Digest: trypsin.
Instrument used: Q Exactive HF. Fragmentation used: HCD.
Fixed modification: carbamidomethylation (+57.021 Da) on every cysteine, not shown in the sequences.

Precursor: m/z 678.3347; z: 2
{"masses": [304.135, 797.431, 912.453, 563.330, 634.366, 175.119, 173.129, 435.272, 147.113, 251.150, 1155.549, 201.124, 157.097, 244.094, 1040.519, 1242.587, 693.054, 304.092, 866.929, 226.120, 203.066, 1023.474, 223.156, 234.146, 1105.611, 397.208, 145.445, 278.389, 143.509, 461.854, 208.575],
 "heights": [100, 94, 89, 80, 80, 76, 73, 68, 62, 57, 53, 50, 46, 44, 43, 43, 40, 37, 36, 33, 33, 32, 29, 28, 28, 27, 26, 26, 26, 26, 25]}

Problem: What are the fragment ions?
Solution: y1 175.119, y3 435.272, y4 563.330, y5 634.366, y6 797.431, y7 912.453, y8 1040.519, y9 1155.549, y10 1242.587, b2 201.124, a2 173.129, int. SD 203.066, int. DQ 244.094

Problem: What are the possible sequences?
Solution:
- LSDQDYAQFIR | 0.99

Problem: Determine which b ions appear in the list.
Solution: b2.

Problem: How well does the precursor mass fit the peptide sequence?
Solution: The expected m/z is 678.3331, making the error +2.3 ppm.

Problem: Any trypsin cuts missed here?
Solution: No.

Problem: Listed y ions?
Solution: y1, y3, y4, y5, y6, y7, y8, y9 and y10.